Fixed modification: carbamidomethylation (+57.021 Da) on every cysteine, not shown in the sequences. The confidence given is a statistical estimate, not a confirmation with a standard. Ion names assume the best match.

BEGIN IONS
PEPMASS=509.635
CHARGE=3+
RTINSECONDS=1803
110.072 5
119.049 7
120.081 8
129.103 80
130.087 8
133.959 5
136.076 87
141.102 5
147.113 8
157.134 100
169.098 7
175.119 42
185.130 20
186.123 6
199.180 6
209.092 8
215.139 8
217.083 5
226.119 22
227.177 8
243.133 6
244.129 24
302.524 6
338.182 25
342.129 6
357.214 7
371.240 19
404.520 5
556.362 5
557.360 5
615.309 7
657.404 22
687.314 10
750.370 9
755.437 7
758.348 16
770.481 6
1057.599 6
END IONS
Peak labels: 175.119 y1, 371.240 y3, 186.123 y3^2, 556.362 y5, 657.404 y6, 770.481 y7, 1057.599 y10, 244.129 b2, 357.214 b3, 226.119 b2-H2O
Sequence: DKILESALTGKPVR, 50%; or DKILESAITGKPVR, 50%
Neutral mass: 1525.883 Da

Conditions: The material is from Microbacterium sp. Experimental condition: strain: HG3. Digestion protease: trypsin. The spectra were recorded on Q Exactive HF.